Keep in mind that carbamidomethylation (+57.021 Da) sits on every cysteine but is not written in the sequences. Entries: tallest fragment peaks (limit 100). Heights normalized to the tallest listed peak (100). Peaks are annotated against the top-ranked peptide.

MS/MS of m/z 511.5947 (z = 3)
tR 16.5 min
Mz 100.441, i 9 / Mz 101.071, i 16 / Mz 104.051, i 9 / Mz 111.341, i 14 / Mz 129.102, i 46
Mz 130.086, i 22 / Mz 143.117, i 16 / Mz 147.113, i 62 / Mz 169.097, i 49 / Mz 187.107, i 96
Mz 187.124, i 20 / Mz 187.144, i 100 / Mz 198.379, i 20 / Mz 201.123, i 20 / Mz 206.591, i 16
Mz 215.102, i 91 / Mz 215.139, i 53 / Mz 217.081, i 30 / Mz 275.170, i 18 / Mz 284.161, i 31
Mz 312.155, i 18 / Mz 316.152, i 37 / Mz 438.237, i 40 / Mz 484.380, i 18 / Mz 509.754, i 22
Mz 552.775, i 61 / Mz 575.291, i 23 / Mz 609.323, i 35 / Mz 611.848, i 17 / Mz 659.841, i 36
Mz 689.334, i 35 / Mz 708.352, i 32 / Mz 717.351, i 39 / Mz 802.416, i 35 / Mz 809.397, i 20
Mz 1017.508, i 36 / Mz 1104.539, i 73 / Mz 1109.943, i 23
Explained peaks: {"101.071": "imm. Q", "129.102": "y1-H2O", "130.086": "y1-NH3", "147.113": "y1", "187.107": "a2", "187.144": "internal TL-CO", "201.123": "internal LS", "215.102": "b2", "215.139": "internal TL", "217.081": "internal DT", "275.170": "y2", "316.152": "b3", "438.237": "y3", "552.775": "y9^2", "575.291": "y4", "609.323": "y10^2", "659.841": "y11^2", "689.334": "y5", "708.352": "y12-H2O^2", "717.351": "y12^2", "802.416": "y6", "1017.508": "y8", "1104.539": "y9"}
First choice: VDTLSSQLNHYQK (confident, 99%)
Formula: C66H105N19O23; Calculated monoisotopic mass: 1531.7631 Da; Intensity explained: 77%; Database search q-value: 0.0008; Protein: Lamin-B3 (lmnb3.L, P10999); Residues: 298-310; Measured neutral mass: 1531.762 Da

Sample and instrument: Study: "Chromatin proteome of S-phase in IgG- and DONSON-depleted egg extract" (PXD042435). The sample derives from Xenopus laevis. Sample details: material: egg extract replicating chromatin; fraction: band 07. The proteins were cleaved with trypsin. Acquired on Orbitrap Fusion Lumos.